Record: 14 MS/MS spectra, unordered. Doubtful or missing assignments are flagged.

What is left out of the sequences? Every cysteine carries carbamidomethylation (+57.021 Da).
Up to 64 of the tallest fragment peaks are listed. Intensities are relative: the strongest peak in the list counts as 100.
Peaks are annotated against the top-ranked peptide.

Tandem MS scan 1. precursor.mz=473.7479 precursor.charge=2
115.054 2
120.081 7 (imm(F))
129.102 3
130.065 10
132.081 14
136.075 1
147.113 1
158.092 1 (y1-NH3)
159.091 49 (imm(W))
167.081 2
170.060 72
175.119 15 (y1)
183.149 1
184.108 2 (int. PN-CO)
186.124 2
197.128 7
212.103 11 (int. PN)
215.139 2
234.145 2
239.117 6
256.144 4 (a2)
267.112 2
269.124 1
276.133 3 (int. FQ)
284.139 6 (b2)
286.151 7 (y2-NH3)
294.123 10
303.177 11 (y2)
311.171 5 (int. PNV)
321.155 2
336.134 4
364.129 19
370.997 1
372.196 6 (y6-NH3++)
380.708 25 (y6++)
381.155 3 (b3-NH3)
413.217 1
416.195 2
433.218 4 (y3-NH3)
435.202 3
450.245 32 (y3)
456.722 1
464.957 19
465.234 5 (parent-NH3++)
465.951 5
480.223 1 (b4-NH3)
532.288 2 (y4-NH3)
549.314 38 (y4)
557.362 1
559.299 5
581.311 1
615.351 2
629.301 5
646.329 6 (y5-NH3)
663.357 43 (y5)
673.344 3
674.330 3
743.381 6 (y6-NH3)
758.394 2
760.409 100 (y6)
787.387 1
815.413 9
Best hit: WPNVFQR
Reliability: confident, 99%
Share of listed intensity explained: 63%
Observed mass: 945.481 Da
Residues whose order the peaks leave open: none

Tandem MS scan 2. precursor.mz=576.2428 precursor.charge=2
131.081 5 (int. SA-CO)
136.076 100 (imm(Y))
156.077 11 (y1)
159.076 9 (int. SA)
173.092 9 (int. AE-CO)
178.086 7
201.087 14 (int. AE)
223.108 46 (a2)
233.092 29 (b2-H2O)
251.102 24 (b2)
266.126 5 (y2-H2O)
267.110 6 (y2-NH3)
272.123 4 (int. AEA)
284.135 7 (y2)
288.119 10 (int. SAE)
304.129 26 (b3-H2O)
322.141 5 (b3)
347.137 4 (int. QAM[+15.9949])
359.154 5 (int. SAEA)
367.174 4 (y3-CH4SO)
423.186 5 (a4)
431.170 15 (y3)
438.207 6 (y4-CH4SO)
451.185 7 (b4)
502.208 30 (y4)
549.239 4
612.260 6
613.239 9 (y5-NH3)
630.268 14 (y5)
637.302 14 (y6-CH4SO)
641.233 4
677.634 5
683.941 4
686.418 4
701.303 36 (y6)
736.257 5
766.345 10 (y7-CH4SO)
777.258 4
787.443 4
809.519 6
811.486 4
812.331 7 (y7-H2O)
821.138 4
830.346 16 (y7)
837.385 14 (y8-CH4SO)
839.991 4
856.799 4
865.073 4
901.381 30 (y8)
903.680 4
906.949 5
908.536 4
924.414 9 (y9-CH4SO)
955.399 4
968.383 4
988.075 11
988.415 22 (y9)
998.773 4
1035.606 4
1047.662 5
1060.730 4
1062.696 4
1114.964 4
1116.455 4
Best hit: YSAEAQAM[+15.9949]QH
Reliability: confident, 99%
Share of listed intensity explained: 81%
Observed mass: 1150.471 Da
Residues whose order the peaks leave open: none

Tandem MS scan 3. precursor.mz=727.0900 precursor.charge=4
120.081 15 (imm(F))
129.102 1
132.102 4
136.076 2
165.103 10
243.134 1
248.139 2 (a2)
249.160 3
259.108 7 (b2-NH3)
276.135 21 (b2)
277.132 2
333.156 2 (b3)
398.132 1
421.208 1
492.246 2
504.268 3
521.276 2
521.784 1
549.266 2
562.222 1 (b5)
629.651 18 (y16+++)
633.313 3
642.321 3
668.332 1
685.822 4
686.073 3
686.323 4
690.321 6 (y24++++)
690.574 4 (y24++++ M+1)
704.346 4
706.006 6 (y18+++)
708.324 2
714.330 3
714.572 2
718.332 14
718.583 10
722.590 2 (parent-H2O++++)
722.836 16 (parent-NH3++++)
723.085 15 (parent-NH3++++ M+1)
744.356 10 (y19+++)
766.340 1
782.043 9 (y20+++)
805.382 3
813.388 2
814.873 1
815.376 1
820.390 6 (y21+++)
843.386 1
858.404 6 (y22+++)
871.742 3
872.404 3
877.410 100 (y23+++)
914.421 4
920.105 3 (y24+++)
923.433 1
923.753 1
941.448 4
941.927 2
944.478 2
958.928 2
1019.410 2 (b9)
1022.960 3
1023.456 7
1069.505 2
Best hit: FQGNDLDNDPNRGNQVERPQMTFGR
Reliability: probable, 90%
Share of listed intensity explained: 65%
Observed mass: 2904.331 Da
Residues whose order the peaks leave open: N8-D9, P10-R25

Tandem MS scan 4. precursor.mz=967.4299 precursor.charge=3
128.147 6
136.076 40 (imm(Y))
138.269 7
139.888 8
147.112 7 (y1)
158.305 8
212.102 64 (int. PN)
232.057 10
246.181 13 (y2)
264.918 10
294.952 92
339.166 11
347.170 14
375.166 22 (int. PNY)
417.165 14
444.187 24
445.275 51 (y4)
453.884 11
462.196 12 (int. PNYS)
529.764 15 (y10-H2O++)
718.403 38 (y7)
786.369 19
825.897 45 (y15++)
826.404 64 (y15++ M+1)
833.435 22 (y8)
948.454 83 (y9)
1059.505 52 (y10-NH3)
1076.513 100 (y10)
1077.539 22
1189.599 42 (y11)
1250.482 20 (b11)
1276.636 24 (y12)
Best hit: INGGENEDEYEPNYSIQDDSSVAQVK
Reliability: probable, 90%
Share of listed intensity explained: 74%
Observed mass: 2899.268 Da
Residues whose order the peaks leave open: I1-E11, P12-Y14, S20-V22, A23-Q24

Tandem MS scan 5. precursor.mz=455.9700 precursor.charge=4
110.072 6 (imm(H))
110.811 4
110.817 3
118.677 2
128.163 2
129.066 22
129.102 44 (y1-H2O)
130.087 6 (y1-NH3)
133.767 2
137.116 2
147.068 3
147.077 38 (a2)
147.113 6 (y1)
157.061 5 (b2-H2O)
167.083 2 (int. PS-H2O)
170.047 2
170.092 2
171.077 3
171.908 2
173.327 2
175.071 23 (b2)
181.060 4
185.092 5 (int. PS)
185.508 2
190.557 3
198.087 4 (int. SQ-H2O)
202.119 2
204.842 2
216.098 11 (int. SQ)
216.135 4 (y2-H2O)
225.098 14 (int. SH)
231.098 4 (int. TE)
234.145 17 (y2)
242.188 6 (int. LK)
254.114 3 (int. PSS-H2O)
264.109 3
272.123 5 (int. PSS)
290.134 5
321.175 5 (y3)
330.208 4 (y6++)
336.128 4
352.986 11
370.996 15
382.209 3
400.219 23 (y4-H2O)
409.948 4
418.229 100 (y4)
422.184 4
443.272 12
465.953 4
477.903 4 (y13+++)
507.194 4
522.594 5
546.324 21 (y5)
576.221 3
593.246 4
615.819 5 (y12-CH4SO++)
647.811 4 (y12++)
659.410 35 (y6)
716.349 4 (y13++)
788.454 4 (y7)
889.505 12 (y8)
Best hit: SSQSHGNSM[+15.9949]TELKPSSK
Reliability: probable, 90%
Share of listed intensity explained: 74%
Observed mass: 1819.851 Da
Residues whose order the peaks leave open: Q3-S4, G6-M9

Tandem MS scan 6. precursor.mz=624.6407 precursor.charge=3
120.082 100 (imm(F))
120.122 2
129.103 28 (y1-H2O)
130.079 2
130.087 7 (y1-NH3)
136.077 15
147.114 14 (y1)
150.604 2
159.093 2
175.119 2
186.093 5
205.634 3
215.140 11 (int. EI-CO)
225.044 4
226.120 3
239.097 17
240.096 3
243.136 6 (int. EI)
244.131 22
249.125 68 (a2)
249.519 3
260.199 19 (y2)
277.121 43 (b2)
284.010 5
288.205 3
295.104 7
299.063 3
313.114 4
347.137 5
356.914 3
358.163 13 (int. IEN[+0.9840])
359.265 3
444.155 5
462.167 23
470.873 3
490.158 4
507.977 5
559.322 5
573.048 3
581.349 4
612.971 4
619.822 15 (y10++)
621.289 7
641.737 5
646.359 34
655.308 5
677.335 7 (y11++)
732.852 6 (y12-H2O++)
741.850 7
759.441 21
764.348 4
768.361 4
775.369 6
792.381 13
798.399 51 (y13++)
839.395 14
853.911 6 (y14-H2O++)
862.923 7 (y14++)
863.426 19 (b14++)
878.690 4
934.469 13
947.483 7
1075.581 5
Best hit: FEIEN[+0.9840]MLRQEFSSIK
Reliability: unlikely, 35%
Other candidates: FEIENMLRQ[+0.9840]EFSSIK - unlikely, 25%; FEIENMLRQEFSSIK as its M+1 isotope - unlikely, 20%; something unlisted - unlikely, 20%
Observed mass: 1870.900 Da

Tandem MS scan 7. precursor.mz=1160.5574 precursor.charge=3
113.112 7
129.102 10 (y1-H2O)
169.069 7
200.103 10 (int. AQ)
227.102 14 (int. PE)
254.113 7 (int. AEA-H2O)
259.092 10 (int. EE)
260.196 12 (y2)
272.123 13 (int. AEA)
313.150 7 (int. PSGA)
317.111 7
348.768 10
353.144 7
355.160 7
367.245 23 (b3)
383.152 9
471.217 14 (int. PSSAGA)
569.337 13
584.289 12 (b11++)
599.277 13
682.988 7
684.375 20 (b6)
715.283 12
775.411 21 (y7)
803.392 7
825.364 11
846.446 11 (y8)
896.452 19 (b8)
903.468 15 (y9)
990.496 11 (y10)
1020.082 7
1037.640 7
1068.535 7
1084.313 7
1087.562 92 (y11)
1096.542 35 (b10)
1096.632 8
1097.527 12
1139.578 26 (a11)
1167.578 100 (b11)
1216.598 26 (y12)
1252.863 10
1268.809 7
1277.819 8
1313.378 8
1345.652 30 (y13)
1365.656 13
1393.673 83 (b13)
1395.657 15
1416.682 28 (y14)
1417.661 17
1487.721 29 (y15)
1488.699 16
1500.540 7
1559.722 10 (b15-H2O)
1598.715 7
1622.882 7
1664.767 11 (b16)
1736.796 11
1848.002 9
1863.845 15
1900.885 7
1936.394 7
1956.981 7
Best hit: RPLPGYPDAEAPEPSSAGAQAAEEPSGAGSEELIK as its M+1 isotope
Reliability: probable, 90%
Share of listed intensity explained: 68%
Observed mass: 3478.650 Da (M+1 peak)
Residues whose order the peaks leave open: R1-L3, P4-Y6, P7-D8, A9-E10, P12-E13, P14-S16, A17-Q20, G29-L33, I34-K35

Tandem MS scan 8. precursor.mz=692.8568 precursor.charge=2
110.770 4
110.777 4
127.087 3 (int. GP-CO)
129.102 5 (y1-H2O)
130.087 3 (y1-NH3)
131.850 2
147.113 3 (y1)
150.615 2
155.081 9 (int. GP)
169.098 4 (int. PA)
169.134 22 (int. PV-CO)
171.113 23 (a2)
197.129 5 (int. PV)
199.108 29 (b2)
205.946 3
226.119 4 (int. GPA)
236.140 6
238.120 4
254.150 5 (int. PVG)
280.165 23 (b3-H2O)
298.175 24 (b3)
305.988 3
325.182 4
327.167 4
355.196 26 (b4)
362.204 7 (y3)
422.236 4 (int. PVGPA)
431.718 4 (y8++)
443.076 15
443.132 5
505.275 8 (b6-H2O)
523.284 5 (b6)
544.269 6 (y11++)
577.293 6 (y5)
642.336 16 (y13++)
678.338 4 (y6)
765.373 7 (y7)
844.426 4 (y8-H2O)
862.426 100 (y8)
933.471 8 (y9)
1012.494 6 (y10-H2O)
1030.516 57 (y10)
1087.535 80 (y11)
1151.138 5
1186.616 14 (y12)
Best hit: TPVGPAPSTSQSQK
Reliability: confident, 99%
Share of listed intensity explained: 89%
Observed mass: 1383.699 Da
Residues whose order the peaks leave open: S10-Q11, S12-Q13

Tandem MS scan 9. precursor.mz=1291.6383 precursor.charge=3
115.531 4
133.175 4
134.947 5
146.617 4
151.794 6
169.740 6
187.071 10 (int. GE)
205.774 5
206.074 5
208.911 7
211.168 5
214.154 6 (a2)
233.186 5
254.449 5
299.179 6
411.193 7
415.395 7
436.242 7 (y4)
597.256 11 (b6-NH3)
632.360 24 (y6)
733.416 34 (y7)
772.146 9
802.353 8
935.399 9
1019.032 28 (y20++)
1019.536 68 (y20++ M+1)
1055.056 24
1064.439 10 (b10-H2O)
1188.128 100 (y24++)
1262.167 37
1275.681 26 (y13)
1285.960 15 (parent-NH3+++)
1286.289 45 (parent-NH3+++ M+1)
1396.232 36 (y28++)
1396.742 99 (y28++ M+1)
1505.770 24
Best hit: QLGEGESYSMPTAFPGLAPTSPHLEGSGILDTPVTSTK
Reliability: possible, 60%
Other candidates: something unlisted - possible, 40%
Observed mass: 3871.893 Da

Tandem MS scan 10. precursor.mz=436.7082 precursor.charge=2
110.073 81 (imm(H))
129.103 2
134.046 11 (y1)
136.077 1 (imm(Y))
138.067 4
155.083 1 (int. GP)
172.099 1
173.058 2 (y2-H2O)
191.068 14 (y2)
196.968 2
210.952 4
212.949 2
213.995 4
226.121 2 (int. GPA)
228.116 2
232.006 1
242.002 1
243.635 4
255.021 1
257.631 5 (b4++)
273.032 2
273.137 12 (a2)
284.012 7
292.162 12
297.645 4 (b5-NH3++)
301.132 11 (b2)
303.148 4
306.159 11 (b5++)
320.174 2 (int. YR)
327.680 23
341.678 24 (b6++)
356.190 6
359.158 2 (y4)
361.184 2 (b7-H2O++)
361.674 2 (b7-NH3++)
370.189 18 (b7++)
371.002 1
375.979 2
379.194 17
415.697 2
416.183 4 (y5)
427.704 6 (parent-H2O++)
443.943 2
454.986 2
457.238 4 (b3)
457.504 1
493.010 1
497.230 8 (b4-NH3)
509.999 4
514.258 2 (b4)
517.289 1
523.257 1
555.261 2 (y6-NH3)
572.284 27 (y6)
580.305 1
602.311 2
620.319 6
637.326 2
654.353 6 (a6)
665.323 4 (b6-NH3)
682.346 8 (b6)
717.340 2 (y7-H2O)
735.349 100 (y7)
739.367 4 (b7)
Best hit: HYRGPAGD
Reliability: confident, 99%
Share of listed intensity explained: 75%
Observed mass: 871.402 Da
Residues whose order the peaks leave open: none

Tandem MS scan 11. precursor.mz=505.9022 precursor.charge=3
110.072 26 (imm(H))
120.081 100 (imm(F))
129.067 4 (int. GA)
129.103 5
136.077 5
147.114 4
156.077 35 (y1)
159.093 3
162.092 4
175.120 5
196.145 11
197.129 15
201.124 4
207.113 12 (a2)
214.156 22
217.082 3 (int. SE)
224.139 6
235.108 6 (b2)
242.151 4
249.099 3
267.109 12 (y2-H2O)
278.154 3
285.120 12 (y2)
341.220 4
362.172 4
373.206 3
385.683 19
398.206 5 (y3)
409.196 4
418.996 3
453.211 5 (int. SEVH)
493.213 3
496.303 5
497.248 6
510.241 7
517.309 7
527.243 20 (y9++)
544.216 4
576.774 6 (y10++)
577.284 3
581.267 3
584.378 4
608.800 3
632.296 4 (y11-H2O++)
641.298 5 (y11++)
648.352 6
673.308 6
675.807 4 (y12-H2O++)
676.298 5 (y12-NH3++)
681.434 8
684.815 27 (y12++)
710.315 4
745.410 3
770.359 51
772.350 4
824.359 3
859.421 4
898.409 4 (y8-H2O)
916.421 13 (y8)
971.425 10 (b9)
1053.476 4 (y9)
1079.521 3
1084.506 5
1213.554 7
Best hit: FSEVHGAENFIQ[+0.9840]H
Reliability: confident, 99%
Share of listed intensity explained: 54%
Observed mass: 1514.685 Da
Residues whose order the peaks leave open: G6-N9

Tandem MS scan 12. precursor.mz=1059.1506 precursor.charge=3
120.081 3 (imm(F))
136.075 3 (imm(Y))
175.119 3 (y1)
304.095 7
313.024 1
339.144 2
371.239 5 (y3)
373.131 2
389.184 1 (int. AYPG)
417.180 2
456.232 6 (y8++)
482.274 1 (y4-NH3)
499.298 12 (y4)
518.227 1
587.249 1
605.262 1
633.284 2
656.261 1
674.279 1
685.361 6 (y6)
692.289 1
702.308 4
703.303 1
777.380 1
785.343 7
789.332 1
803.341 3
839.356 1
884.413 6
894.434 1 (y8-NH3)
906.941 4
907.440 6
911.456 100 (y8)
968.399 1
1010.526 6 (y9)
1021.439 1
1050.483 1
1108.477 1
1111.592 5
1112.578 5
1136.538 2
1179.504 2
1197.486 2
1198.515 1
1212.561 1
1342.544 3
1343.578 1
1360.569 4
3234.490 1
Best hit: [+43.0058]-M[+15.9949]GLTSSFESAAYPGWFLCTVPEADQPVR
Reliability: probable, 90%
Share of listed intensity explained: 63%
Observed mass: 3174.430 Da
Residues whose order the peaks leave open: M1-T19, P21-E22, A23-D24, P26-V27

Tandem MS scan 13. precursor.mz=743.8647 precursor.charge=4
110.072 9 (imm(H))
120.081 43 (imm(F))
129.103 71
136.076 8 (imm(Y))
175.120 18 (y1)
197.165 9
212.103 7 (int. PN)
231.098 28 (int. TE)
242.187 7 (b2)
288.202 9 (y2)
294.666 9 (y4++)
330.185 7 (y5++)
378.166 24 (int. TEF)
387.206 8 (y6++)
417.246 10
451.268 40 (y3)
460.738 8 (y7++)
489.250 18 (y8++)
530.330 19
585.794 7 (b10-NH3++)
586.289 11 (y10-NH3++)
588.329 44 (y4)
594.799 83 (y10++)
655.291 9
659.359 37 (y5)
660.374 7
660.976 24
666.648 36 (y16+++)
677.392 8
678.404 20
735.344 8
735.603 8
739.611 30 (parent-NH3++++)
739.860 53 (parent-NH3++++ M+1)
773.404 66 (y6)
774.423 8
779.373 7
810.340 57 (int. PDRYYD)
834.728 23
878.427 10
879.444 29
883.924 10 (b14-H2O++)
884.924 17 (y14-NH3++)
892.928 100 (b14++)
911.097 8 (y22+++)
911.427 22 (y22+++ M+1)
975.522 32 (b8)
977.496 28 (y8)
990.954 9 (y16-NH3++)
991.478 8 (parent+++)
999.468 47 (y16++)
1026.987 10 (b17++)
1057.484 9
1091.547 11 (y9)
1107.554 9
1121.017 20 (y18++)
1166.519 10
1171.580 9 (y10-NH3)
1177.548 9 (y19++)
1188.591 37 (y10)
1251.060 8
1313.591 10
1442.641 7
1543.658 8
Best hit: KLTEFLQDPDRYYDPNGFNAHYLR
Reliability: confident, 99%
Share of listed intensity explained: 76%
Observed mass: 2971.430 Da
Residues whose order the peaks leave open: K1-L2, T3-F5, Q7-D8, P9-D14

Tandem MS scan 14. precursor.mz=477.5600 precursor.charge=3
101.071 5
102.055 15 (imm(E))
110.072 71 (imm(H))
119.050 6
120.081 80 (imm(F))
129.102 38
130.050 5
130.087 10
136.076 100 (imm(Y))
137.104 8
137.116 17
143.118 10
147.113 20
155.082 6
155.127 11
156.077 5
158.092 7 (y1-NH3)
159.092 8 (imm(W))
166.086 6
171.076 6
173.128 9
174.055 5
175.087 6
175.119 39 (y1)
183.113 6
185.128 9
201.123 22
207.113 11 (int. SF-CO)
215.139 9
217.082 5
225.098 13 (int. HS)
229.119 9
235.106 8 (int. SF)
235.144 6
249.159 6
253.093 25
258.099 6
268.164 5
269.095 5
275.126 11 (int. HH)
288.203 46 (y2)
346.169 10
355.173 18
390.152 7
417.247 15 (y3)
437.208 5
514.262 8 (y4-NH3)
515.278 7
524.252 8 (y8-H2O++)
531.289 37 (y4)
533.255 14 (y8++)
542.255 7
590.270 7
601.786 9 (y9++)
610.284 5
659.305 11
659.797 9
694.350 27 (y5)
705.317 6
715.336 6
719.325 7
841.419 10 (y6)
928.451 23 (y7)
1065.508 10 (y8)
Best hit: [+42.0106]-WHHSFYNELR
Reliability: confident, 99%
Share of listed intensity explained: 59%
Observed mass: 1429.658 Da
Residues whose order the peaks leave open: none

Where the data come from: The sample comes from Homo sapiens. For these spectra the fragmentation method was HCD.